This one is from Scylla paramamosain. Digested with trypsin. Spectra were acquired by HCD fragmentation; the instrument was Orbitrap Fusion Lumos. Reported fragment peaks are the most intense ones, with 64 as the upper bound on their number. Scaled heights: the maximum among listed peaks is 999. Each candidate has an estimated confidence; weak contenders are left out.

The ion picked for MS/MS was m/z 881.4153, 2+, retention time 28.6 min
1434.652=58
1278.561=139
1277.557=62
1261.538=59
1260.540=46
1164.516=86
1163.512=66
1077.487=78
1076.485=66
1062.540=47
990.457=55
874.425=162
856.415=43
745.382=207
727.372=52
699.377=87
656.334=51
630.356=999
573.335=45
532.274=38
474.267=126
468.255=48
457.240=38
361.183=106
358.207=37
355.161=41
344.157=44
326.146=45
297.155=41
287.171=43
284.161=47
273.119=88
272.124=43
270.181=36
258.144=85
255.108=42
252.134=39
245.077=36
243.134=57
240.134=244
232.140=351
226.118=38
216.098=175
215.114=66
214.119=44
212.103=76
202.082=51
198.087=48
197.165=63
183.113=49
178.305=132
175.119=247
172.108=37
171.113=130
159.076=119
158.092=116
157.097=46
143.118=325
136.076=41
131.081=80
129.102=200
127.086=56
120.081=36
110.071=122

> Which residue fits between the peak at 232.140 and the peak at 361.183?
The two peaks differ by 129.043; this matches glutamate (E), residue mass 129.043.

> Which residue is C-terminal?
R (arginine).

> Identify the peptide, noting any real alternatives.
1. GISAGVNSSDEN(+0.98)GVLEGR (0.99)

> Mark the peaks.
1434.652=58 ?
1278.561=139 ?
1277.557=62 y12
1261.538=59 y12-NH3 iso1
1260.540=46 y12-NH3
1164.516=86 y11 iso1
1163.512=66 y11
1077.487=78 y10 iso1
1076.485=66 y10
1062.540=47 ?
990.457=55 ?
874.425=162 y8
856.415=43 y8-H2O
745.382=207 y7
727.372=52 y7-H2O
699.377=87 ?
656.334=51 ?
630.356=999 y6
573.335=45 y5
532.274=38 ?
474.267=126 y4
468.255=48 ?
457.240=38 y4-NH3
361.183=106 y3
358.207=37 ?
355.161=41 ?
344.157=44 y3-NH3
326.146=45 ?
297.155=41 ?
287.171=43 ?
284.161=47 ?
273.119=88 ?
272.124=43 internal N(+0.98)GV
270.181=36 internal GVL
258.144=85 b3
255.108=42 ?
252.134=39 ?
245.077=36 internal DE
243.134=57 internal LE
240.134=244 b3-H2O
232.140=351 y2
226.118=38 ?
216.098=175 internal SAG
215.114=66 y2-NH3
214.119=44 internal VN
212.103=76 ?
202.082=51 internal NS
198.087=48 internal SAG-H2O
197.165=63 ?
183.113=49 ?
178.305=132 ?
175.119=247 y1
172.108=37 ?
171.113=130 b2
159.076=119 internal SA
158.092=116 y1-NH3
157.097=46 internal GV
143.118=325 a2
136.076=41 ?
131.081=80 internal SA-CO
129.102=200 internal GV-CO
127.086=56 ?
120.081=36 ?
110.071=122 ?